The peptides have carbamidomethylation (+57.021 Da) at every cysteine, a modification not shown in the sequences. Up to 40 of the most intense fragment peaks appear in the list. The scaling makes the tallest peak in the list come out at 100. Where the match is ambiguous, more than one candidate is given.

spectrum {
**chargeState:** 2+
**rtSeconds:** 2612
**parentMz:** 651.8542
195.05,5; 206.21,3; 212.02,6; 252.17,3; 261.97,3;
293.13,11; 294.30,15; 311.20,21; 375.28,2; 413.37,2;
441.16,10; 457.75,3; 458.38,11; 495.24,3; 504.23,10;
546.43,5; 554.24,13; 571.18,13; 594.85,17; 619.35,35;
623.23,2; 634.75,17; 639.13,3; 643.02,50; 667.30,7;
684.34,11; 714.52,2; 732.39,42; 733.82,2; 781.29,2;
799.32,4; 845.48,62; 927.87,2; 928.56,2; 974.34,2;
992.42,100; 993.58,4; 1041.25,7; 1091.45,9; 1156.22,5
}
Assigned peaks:
m/z 261.97: y2
m/z 375.28: y3
m/z 504.23: y4
m/z 619.35: y5
m/z 732.39: y6
m/z 845.48: y7
m/z 992.42: y8
m/z 1091.45: y9
m/z 546.43: y9 2+
m/z 594.85: y10 2+
m/z 212.02: b2
m/z 311.20: b3
m/z 458.38: b4
m/z 571.18: b5
m/z 684.34: b6
m/z 799.32: b7
m/z 928.56: b8
m/z 1041.25: b9
m/z 974.34: y8-H2O
m/z 195.05: b2-NH3
m/z 293.13: b3-H2O
m/z 294.30: b3-NH3
m/z 441.16: b4-NH3
m/z 554.24: b5-NH3
m/z 667.30: b6-NH3
m/z 781.29: b7-H2O
m/z 643.02: p-H2O 2+
m/z 993.58: y8 isotope
Shortlist: {"NPVFILDEIDK": "99%"}
Modified residues: none; Monoisotopic mass: 1301.6867 Da; Cleavages seen: 9 of 10; Measured neutral mass: 1301.694 Da; Residues the ladder does not order: D10-K11

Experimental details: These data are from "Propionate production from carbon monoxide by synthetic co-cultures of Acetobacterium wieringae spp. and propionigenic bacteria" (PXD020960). Species in the dataset: Acetobacterium wieringae and Anaerotignum neopropionicum DSM 3847. Sample conditions: strain: Acetobacterium wieringae strain JM + Anaerotignum neopropionicum DSM 3847; material: cell pellet; treatment: carbon monoxide with 20 mM acetate; medium: basal medium with 1 mM formate, 0.1 g/L yeast extract, 20 mM acetate, CO/N2/CO2 (50:30:20) headspace; time: day 15; extract: SDS lysate, in-gel trypsin digest; fraction: gel slice 2. Proteins were cut into peptides with trypsin. Mass spectrometer: LTQ Orbitrap. Fragmentation method: CID. The fragment scans are low resolution (about ±0.5 m/z).